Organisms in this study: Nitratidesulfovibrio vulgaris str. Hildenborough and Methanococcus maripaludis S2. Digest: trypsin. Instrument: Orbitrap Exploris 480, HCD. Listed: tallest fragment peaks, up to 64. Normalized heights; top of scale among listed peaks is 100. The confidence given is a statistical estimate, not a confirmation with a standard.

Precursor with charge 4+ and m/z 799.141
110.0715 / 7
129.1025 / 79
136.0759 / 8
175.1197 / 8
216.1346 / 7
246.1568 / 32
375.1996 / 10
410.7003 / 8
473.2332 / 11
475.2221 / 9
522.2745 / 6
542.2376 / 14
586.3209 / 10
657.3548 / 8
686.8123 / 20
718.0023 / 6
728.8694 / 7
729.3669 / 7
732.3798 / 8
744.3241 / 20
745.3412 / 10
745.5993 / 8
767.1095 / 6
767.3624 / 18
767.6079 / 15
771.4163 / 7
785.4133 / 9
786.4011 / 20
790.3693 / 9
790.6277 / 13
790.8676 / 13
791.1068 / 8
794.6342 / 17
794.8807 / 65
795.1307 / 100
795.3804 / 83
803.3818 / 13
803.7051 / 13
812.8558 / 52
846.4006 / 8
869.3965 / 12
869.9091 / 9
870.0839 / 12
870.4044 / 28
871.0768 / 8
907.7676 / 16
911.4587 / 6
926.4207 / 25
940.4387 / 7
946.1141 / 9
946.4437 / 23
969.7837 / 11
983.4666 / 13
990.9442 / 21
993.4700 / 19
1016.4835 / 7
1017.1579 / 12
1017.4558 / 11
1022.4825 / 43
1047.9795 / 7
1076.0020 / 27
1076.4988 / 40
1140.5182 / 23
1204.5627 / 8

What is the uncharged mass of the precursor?
3192.535 Da, calculated as (m/z − 1.00728) × 4.

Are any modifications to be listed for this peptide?
No modifications to list.

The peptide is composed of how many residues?
The peptide is 28 residues long.

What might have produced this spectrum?
1. KSAADLAEKEGLENIHDFFEESSRDEAR	90%

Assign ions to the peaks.
175.1197 (y1) | 246.1568 (y2) | 375.1996 (y3) | 410.7003 (y7^2) | 475.2221 (y8^2) | 686.8123 (y11^2) | 744.3241 (y12^2) | 812.8558 (y13^2) | 542.2376 (y13^3) | 869.3965 (y14^2) | 926.4207 (y15^2) | 990.9442 (y16^2) | 1076.0020 (y18^2) | 1140.5182 (y19^2) | 1204.5627 (y20^2) | 803.3818 (y20^3) | 846.4006 (y21^3) | 870.0839 (y22^3) | 907.7676 (y23^3) | 946.1141 (y24^3) | 969.7837 (y25^3) | 993.4700 (y26^3) | 1022.4825 (y27^3) | 767.1095 (y27^4) | 216.1346 (b2) | 473.2332 (b5) | 586.3209 (b6) | 657.3548 (b7) | 786.4011 (b8) | 522.2745 (b10^2) | 728.8694 (b14^2) | 785.4133 (b15^2) | 911.4587 (b17^2) | 940.4387 (b25^3) | 983.4666 (b26^3) | 794.6342 (p-H2O^4) | 794.8807 (p-NH3^4) | 110.0715 (imm(H)) | 729.3669 (b14^2 13C) | 767.3624 (y27^4 13C) | 767.6079 (y27^4 13C2) | 795.1307 (p-NH3^4 13C) | 795.3804 (p-NH3^4 13C2) | 946.4437 (y24^3 13C) | 1076.4988 (y18^2 13C)